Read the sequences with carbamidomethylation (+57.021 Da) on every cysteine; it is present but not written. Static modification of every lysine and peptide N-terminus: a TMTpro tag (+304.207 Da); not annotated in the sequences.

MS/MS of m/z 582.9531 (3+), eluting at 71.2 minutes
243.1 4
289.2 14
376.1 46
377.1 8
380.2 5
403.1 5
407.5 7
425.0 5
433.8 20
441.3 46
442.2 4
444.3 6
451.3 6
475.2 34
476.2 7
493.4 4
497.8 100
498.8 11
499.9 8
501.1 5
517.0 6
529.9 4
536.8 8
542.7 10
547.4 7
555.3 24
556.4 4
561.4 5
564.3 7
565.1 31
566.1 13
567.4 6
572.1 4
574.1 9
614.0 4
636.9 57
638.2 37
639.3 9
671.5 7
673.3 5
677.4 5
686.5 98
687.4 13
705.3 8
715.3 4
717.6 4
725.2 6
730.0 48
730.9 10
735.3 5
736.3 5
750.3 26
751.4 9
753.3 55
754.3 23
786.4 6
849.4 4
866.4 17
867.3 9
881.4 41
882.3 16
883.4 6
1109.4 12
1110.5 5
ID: SGDWMIDYVSNR
How sure: very high, 99%
Also possible: nothing close
Mods: only the fixed ones | Mass error: +0.4 ppm | From protein: Glycogen debranching enzyme (AGL, P35573) | Observed mass: 1745.837 Da | Stretches of unproven order: S1-D3, N11-R12
Fragment assignments: y2 (289.2), y3 (376.1), y7++ (433.8), b5++ (441.3), y4 (475.2), y4 iso1 (476.2), b6++ (497.8), b7++ (555.3), b3 (564.3), b8++ (636.9), y5 (638.2), y5 iso1 (639.3), b9-H2O++ (677.4), b9++ (686.5), b10++ (730.0), y6-H2O (735.3), y6-NH3 (736.3), b4 (750.3), b4 iso1 (751.4), y6 (753.3), y6 iso1 (754.3), y7-NH3 (849.4), y7 (866.4), y7 iso1 (867.3), b5 (881.4), b5 iso1 (882.3), b7 (1109.4), b7 iso1 (1110.5)

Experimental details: Origin (species): Homo sapiens. Experimental condition: material: retina (macular punch inferior to fovea); mixed in multiplex: post-mortem interval 12 h and 18 h, 7 donors; fraction: high pH fraction 25% acetonitrile. Digestion enzyme: trypsin. These are CID spectra acquired on Orbitrap Eclipse. Expect fragment mass errors of up to 0.5 m/z.